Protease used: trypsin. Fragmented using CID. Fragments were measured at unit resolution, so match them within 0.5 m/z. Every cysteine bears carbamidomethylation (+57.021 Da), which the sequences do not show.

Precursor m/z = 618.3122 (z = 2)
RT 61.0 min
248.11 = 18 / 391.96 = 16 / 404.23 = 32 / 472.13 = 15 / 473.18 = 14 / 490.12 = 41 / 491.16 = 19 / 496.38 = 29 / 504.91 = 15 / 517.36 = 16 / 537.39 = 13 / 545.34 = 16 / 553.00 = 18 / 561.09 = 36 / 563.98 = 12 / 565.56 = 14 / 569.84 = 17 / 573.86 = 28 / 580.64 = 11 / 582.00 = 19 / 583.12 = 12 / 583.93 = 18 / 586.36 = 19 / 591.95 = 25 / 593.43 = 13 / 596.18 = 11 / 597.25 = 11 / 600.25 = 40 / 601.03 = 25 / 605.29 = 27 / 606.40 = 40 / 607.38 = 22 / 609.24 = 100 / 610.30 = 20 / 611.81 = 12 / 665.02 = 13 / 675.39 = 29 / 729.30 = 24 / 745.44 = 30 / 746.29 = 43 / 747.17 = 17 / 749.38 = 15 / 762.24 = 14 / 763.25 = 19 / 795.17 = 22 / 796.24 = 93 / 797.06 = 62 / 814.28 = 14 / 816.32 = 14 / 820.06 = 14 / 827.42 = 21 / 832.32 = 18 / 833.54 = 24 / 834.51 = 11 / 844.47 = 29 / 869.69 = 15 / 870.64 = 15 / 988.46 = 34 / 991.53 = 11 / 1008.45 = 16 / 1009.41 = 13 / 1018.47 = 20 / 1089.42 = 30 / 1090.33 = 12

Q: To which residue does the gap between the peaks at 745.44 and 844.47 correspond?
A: A residue mass of 99.07, that of valine (V), matches the observed gap of 99.03.

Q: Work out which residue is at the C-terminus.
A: Lysine, symbol K.

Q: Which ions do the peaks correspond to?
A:
| m/z | ion |
|---|---|
| 248.11 | y2 |
| 404.23 | y4 |
| 517.36 | y5 |
| 745.44 | y7 |
| 844.47 | y8 |
| 991.53 | y9 |
| 496.38 | y9 2+ |
| 561.09 | y10 2+ |
| 391.96 | b3 |
| 491.16 | b4 |
| 832.32 | b7 |
| 988.46 | b9 |
| 1089.42 | b10 |
| 814.28 | b7-H2O |
| 609.24 | parent-H2O 2+ |
| 1090.33 | b10 iso1 |

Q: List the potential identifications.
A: DEM(+15.99)VDIIGVTK
Probability: 99%
Competing matches: -

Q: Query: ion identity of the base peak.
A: mz=609.24; ion=parent-H2O 2+; description=the whole peptide after loss of water

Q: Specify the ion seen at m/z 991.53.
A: Ion y9 is the peak at m/z 991.53: the last 9 residues (MVDIIGVTK), charge 1+.